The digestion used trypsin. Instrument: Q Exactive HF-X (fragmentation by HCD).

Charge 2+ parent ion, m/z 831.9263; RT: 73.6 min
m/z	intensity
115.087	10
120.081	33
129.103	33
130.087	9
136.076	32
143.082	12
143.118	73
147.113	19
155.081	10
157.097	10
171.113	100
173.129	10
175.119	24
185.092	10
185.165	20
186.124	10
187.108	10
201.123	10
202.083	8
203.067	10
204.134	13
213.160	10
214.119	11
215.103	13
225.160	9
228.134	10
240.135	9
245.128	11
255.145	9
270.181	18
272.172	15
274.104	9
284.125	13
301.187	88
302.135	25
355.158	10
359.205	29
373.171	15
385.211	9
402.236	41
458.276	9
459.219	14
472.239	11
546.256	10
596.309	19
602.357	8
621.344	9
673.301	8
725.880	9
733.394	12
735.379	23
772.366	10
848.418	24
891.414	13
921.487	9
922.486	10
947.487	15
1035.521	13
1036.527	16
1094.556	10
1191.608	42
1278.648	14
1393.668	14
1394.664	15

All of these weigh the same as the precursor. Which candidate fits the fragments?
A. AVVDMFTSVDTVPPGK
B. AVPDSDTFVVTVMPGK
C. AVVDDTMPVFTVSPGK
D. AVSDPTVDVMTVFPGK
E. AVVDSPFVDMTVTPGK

E
The matched b and y ions number 8 for A, 4 for B, 8 for C, 5 for D and 17 for E.

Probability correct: 0.99
Interpreted peaks:
147.113,y1
204.134,y2
301.187,y3
402.236,y4
602.357,y6
733.394,y7
848.418,y8
947.487,y9
1094.556,y10
1191.608,y11
596.309,y11++
1278.648,y12
1393.668,y13
171.113,b2
270.181,b3
385.211,b4
472.239,b5
129.103,y1-H2O
130.087,y1-NH3
186.124,y2-H2O
187.108,y2-NH3
143.118,a2
155.081,internal-PG
157.097,internal-SP-CO
173.129,internal-TV-CO
185.092,internal-SP
201.123,internal-TV
203.067,internal-DS
215.103,internal-VD
245.128,internal-PF
284.125,internal-VDS-H2O
302.135,internal-VDS
120.081,F immonium
1394.664,y13 isotope
Probable co-eluting peptide: AAEYM[+15.9949]THAPLGSLNSVGGVATEINSVNYVSPR (4+, m/z 830.91): b2 143.082, y1 175.119, y2 272.172, y3 359.205, y4 458.276, y6 735.379, y9 1035.521